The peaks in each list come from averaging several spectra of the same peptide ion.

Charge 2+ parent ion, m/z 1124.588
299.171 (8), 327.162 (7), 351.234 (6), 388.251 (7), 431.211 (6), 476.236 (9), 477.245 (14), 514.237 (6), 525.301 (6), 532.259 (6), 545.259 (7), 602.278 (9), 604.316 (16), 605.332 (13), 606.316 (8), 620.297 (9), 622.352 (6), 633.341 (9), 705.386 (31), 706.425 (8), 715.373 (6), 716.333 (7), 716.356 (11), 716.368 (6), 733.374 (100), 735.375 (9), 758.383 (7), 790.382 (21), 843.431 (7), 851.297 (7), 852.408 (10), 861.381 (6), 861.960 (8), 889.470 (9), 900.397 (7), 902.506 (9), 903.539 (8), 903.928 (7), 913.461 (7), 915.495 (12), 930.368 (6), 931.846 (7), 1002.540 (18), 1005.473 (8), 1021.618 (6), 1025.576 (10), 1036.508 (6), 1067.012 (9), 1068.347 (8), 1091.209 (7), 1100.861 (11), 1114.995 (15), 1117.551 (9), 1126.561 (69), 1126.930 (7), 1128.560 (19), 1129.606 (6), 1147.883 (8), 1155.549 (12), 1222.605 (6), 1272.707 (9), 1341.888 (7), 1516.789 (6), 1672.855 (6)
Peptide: YALQSGIPWMVLVGESELQK (90%)
Modifications: none
Chemical formula: C103H162N24O30S
Backbone bonds with an ion: 9 of 19
Order not shown by the fragments: Y1-Q4, P8-V11, G14-E15, S16-E17, L18-K20
Marked peaks: 388.25 -> y(3); 604.32 -> y(5); 790.38 -> y(7); 889.47 -> y(8); 1002.54 -> y(9); 758.38 -> y(13)^2; 843.43 -> y(15)^2; 476.24 -> b(4); 620.30 -> b(6); 733.37 -> b(7); 716.33 -> y(6)-NH3; 545.26 -> b(5)-H2O; 602.28 -> b(6)-H2O; 715.37 -> b(7)-H2O; 716.36 -> b(7)-NH3; 705.39 -> a(7); 514.24 -> int PWMV

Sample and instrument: The biological source of the sample is Zea mays. Fragmentation was done with CID.